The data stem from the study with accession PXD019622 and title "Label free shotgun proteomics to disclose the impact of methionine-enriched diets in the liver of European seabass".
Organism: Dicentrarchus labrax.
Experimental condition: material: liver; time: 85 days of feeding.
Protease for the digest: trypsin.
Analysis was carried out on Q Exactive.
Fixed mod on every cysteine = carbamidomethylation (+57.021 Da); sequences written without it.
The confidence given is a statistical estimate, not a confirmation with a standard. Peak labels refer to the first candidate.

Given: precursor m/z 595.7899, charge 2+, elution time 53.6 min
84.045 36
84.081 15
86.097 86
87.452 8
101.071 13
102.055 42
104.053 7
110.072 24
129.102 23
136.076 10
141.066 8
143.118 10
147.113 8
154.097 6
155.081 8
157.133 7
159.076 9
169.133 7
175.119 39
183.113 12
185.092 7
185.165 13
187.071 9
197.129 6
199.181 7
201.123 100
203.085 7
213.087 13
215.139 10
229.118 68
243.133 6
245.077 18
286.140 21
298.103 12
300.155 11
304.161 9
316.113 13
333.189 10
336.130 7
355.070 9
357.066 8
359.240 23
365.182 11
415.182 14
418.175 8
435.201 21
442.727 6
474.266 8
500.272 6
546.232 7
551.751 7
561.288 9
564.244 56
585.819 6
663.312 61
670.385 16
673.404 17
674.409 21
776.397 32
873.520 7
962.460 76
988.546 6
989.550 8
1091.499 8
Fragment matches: 175.119 y1 +R | 304.161 y2 +E | 435.201 y3 +M | 564.244 y4 +E | 663.312 y5 +V | 776.397 y6 +L | 962.460 y8 +GE | 1091.499 y9 +E | 229.118 b2 +VE | 286.140 b3 +G | 415.182 b4 +E | 418.175 y3-NH3 | 546.232 y4-H2O | 201.123 a2 | 159.076 int(EG-CO) | 187.071 int(EG) | 215.139 int(EL-CO) | 243.133 int(EL) | 298.103 int(EGE-H2O) | 300.155 int(GEL) | 316.113 int(EGE) | 84.045 immonium E-H2O | 86.097 immonium L/I | 102.055 immonium E | 104.053 immonium M
Top candidate: VEGELVEMER (99%)
Molecular formula: C49H83N13O19S; Mass error: +0.3 ppm; Protein match: Myosin-10 (LOC127356306, A0A8C4I0B1); Observed mass: 1189.565 Da